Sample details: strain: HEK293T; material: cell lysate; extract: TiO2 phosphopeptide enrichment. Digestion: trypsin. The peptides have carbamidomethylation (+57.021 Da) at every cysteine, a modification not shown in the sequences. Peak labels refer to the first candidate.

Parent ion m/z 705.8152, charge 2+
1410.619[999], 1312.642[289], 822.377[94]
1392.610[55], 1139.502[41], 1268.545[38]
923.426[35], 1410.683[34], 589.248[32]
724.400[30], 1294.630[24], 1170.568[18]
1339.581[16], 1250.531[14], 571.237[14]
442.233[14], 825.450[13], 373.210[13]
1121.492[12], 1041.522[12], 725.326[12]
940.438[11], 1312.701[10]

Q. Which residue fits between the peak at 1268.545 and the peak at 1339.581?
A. With a residue mass of 71.037, alanine (A) matches the gap of 71.036.

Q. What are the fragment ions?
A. 373.210: y3 +PEK; 725.326: y6 +GKS[Phospho]; 822.377: y7 +P; 923.426: y8 +T; 1139.502: y10 +SE; 1268.545: y11 +E; 1339.581: y12 +A; 589.248: b6; 442.233: y4-H3PO4; 724.400: y7-H3PO4; 825.450: y8-H3PO4; 1041.522: y10-H3PO4; 1121.492: y10-H2O; 1170.568: y11-H3PO4; 1250.531: y11-H2O; 571.237: b6-H2O; 940.438: b10-H3PO4; 1410.619: precursor

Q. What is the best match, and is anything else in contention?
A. AAESETPGKS[Phospho]PEK
Assignment confidence: 0.99
Runners-up: none

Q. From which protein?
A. Ribosomal L1 domain-containing protein 1 (RSL1D1, O76021), residues 418 to 430.